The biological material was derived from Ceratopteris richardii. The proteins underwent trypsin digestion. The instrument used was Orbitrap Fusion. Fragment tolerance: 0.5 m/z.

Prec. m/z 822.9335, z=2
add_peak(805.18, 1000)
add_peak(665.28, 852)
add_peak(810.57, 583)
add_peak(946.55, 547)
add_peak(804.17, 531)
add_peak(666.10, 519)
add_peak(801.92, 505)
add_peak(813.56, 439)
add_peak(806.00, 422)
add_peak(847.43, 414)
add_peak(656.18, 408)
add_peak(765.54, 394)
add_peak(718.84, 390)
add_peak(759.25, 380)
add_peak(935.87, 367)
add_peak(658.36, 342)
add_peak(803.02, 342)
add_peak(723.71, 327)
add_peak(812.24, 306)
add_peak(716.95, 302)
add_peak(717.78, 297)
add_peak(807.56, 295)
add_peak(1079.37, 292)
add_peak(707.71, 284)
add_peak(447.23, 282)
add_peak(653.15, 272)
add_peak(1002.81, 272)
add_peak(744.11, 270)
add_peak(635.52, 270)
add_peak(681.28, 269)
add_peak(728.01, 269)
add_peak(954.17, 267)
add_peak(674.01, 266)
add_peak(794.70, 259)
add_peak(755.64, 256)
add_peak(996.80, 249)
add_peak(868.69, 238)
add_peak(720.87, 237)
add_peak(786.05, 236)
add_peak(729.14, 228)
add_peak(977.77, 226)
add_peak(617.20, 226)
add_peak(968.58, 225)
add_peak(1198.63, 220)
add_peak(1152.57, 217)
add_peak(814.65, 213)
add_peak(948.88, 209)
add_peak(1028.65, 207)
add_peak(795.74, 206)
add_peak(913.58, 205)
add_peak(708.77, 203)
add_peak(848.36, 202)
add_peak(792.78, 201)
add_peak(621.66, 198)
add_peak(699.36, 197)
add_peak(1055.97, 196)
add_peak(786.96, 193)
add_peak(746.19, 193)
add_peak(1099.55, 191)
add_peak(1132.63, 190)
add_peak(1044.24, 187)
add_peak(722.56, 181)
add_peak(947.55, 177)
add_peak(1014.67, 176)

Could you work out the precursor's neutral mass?
It is 1643.852 Da, since (m/z − 1.00728) × 2 gives that value.

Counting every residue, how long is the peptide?
15 residues in total.

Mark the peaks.
447.23: y4; 617.20: y6; 681.28: b6-18; 699.36: b6; 716.95: y13^2+; 746.19: y7; 847.43: y8; 848.36: y8 13C; 946.55: y9; 947.55: y9 13C; 1028.65: b9; 1099.55: b10; 1132.63: y11; 1198.63: b11

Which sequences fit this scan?
VLWNSVVTEAVGNEK
Estimated confidence: very high, 99%
Lower-ranked matches: none

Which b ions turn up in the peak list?
b6, b9, b10 and b11.